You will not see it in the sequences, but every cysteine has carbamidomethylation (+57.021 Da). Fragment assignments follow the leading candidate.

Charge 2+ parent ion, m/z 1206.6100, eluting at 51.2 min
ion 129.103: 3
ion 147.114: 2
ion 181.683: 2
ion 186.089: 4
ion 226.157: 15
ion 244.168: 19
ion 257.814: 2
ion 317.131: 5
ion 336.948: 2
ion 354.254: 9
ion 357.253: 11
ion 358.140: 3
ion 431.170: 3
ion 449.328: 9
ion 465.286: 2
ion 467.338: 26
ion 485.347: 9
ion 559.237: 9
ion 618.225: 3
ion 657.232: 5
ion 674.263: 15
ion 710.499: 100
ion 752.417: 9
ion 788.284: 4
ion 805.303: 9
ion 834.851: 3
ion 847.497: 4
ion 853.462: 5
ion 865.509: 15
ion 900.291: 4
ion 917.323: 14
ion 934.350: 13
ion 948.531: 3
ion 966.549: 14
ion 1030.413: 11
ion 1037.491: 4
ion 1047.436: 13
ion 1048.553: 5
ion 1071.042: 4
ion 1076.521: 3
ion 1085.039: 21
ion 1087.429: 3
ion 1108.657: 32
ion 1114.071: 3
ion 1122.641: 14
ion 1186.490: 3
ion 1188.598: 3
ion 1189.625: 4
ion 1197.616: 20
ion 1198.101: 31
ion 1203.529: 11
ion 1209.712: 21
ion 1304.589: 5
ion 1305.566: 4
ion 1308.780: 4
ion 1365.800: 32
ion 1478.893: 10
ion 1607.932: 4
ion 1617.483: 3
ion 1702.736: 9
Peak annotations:
m/z 147.114: y_1+
m/z 244.168: y_2+
m/z 357.253: y_3+
m/z 485.347: y_4+
m/z 710.499: y_6+
m/z 1108.657: y_9+
m/z 1209.712: y_10+
m/z 1308.780: y_11+
m/z 1365.800: y_12+
m/z 1478.893: y_13+
m/z 1607.932: y_14+
m/z 1048.553: y_18++
m/z 1114.071: y_19++
m/z 186.089: b_2+
m/z 317.131: b_3+
m/z 431.170: b_4+
m/z 559.237: b_5+
m/z 674.263: b_6+
m/z 805.303: b_7+
m/z 934.350: b_8+
m/z 1047.436: b_9+
m/z 1203.529: b_11+
m/z 1702.736: b_15+
m/z 1085.039: b_19++
m/z 129.103: y_1-H2O+
m/z 226.157: y_2-H2O+
m/z 467.338: y_4-H2O+
m/z 657.232: b_6-NH3+
m/z 788.284: b_7-NH3+
m/z 917.323: b_8-NH3+
m/z 1030.413: b_9-NH3+
m/z 1087.429: b_10-NH3+
m/z 1186.490: b_11-NH3+
m/z 1076.521: b_19-NH3++
m/z 1197.616: p-H2O++
m/z 1198.101: p-NH3++
m/z 354.254: int(PKK)
m/z 358.140: int(NQD)
m/z 752.417: int(PWDPKK)
Leading candidate: NAMNQDMEIGVTPWDPKKIPK (0.90)
Mods: none | Formula: C106H170N28O32S2 | Monoisotopic mass: 2411.1977 Da | Precursor mass error: +3.2 ppm | Bond coverage: 16 of 20 | Protein's organism: Homo sapiens

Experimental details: The material is from Homo sapiens. Digestion of the proteins employed trypsin. The data were collected using HCD fragmentation.